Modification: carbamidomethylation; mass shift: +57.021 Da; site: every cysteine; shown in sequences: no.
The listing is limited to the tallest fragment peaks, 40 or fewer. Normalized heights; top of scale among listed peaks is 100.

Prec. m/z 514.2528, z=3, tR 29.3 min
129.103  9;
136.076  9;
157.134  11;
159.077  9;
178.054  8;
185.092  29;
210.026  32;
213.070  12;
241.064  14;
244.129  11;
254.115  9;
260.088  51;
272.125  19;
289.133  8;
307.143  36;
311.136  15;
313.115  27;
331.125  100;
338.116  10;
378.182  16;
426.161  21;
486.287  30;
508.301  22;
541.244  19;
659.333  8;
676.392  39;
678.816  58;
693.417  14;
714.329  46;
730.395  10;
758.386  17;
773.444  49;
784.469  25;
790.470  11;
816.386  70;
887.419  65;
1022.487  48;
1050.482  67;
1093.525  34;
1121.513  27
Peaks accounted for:
* 129.103 = y1-H2O
* 136.076 = imm(Y)
* 157.134 = a2
* 289.133 = y2-H2O
* 307.143 = y2
* 378.182 = y3
* 541.244 = y4
* 678.816 = y12++
* 714.329 = y13++
ID: LATDRGTGVEYACK
Confidence: probable
Mods: only the fixed ones
Precursor mass error: +0.9 ppm
Share of listed intensity explained: 19%
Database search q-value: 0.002
Protein: Gliding motility related CaM kinase (CHLRE_16g665364v5, Q6V8K6)
Protein positions: 202-215
Precursor neutral mass: 1539.737 Da
Order taken from the database: T3-E10, C13-K14

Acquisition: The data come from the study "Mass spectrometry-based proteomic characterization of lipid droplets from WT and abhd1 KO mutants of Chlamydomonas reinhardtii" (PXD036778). Sample from Chlamydomonas reinhardtii. Sample conditions: material: isolated lipid droplets; treatment: nitrogen starvation; genotype: abhd1-2 knockout. Proteins were proteolysed with trypsin. Note that the instrument was Q Exactive HF.